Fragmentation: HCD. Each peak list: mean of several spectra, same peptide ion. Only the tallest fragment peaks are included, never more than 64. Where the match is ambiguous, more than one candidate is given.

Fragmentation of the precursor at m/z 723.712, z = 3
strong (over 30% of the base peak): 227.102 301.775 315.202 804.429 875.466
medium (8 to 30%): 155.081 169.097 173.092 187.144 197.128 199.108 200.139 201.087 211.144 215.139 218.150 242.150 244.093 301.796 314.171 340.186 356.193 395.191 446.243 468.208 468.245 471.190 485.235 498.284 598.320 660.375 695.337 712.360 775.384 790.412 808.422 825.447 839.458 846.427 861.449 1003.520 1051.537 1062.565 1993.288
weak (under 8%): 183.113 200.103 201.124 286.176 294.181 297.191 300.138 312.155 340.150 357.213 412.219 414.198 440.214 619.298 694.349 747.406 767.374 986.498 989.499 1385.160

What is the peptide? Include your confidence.
AGLNEINLPEL(+15.99)QAGSSIMPAK [very high]

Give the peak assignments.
{"y2-H2O": 200.14, "y2-NH3": 201.12, "y2": 218.15, "b3": 242.15, "y3-H2O": 297.19, "int MPA": 300.14, "y3": 315.20, "int LPE": 340.19, "b4": 356.19, "int GLNE": 414.20, "y4": 446.24, "b5-NH3": 468.21, "b5": 485.24, "b6": 598.32, "b7-H2O": 694.35, "b7-NH3": 695.34, "b7": 712.36, "y8": 790.41, "b8-NH3": 808.42, "b8": 825.45, "y9": 861.45, "y10": 989.50, "b10": 1051.54}

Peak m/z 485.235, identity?
The ion b5 accounts for m/z 485.235: the first 5 residues (AGLNE), charge 1+.

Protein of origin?
Aspartate ammonia-lyase (aspA, P0AC38), residues 307 to 327.

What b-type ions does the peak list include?
b3, b4, b5, b6, b7, b8 and b10.

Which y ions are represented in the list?
y2, y3, y4, y8, y9 and y10.